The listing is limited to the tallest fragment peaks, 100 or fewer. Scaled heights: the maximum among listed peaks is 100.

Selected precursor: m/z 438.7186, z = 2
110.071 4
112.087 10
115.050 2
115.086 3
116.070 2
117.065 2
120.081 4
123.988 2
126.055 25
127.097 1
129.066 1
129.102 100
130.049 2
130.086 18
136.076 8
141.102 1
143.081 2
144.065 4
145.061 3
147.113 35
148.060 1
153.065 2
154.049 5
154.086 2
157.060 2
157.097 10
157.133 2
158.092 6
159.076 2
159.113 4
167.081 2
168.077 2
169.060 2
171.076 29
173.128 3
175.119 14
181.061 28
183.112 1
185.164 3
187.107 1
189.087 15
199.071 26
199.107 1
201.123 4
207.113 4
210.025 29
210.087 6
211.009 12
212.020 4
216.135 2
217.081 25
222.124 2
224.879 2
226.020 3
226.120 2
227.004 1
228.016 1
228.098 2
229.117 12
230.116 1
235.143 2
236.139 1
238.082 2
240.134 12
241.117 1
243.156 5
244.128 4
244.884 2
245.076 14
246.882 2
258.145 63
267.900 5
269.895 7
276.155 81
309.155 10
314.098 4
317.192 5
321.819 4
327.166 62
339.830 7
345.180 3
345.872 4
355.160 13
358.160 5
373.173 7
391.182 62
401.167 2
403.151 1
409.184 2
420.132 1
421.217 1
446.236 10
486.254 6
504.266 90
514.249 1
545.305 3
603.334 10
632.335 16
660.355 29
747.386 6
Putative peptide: ESGVIDEK (99%)
Modifications: none
Error: -1.1 ppm
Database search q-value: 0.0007
Peak assignments: 147.113 = y1 | 276.155 = y2 | 391.182 = y3 | 504.266 = y4 | 603.334 = y5 | 660.355 = y6 | 747.386 = y7 | 217.081 = b2 | 373.173 = b4 | 486.254 = b5 | 129.102 = y1-H2O | 130.086 = y1-NH3 | 258.145 = y2-H2O | 199.071 = b2-H2O | 355.160 = b4-H2O | 189.087 = a2 | 117.065 = internal SG-CO | 145.061 = internal SG | 157.097 = internal GV | 201.123 = internal ID-CO | 226.120 = internal SGV-H2O | 229.117 = internal ID | 244.128 = internal SGV | 245.076 = internal DE | 358.160 = internal IDE

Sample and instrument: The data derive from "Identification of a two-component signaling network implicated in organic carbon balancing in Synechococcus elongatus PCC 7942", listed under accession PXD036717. The material is from Synechococcus elongatus PCC 7942 = FACHB-805. Recorded for this sample: strain: PCC 7942; material: cells; genotype: sucrose export strain (CscB-SPS); extract: streptavidin-enriched biotinylated proteins; comparison: ManS-APEX2 bait versus parent strain without fusion. The protease here was trypsin. MS/MS acquired on Q Exactive. These are deconvoluted peaks, so an ion of higher charge, the precursor included, can appear at its 1+ m/z.